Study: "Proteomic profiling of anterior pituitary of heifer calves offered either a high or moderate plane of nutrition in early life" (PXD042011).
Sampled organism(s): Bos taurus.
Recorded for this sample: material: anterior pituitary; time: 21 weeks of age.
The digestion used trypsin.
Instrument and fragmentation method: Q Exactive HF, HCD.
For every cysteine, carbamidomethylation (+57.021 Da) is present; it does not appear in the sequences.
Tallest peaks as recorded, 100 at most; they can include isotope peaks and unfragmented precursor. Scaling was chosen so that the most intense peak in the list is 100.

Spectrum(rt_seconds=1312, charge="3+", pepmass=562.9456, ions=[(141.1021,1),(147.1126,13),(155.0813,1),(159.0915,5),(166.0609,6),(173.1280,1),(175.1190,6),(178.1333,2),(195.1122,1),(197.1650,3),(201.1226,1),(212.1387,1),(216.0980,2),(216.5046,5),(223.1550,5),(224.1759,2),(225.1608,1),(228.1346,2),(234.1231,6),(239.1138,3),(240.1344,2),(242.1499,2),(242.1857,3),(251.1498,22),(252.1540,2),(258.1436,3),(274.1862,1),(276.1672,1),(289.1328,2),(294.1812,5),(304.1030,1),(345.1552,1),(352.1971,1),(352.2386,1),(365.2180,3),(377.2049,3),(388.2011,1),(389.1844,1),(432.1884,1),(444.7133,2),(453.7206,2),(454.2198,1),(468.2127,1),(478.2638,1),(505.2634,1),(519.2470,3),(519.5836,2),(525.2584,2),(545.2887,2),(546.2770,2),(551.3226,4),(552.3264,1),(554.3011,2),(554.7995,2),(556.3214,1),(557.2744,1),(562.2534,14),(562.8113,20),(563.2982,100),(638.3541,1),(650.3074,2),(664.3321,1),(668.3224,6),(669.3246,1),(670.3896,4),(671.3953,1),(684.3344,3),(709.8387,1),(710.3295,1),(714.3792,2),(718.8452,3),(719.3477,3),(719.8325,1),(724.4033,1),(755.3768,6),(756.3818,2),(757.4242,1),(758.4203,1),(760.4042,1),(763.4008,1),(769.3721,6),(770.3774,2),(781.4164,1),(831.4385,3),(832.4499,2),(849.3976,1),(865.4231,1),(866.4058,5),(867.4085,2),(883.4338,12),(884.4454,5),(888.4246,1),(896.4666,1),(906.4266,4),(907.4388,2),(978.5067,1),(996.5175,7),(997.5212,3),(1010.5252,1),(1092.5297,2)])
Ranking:
  LHTGWSVHTYQTEK (confidence 99%)
Mods: none
Precursor mass error: -0.7 ppm
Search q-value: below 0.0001
Taxon: Bos taurus
Neutral mass: 1685.815 Da
Order not fixed by the main ion series: L1-H2, G4-W5, S6-V7, T12-E13
Explained peaks: 147.1126 is y1+ | 377.2049 is y3+ | 505.2634 is y4+ | 668.3224 is y5+ | 769.3721 is y6+ | 906.4266 is y7+ | 453.7206 is y7++ | 1092.5297 is y9+ | 718.8452 is y12++ | 251.1498 is b2+ | 352.1971 is b3+ | 258.1436 is y2-H2O+ | 650.3074 is y5-H2O+ | 888.4246 is y7-H2O+ | 444.7133 is y7-H2O++ | 709.8387 is y12-H2O++ | 710.3295 is y12-NH3++ | 763.4008 is b7-H2O+ | 223.1550 is a2+ | 557.2744 is precursor-NH3+++ | 345.1552 is internal TGW | 432.1884 is internal TGWS | 159.0915 is Imm-W | 252.1540 is b2+ 13C | 454.2198 is y7++ 13C | 669.3246 is y5+ 13C | 719.3477 is y12++ 13C | 770.3774 is y6+ 13C
Probably mixed in: KIQASTMAFK, charge 2, m/z 562.81; its peaks: 242.1857 is b2+ | 294.1812 is y2+ | 365.2180 is y3+ | 684.3344 is y6+ | 755.3768 is y7+ | 760.4042 is b7+ | 831.4385 is b8+ | 883.4338 is y8+ | 978.5067 is b9+ | 996.5175 is y9+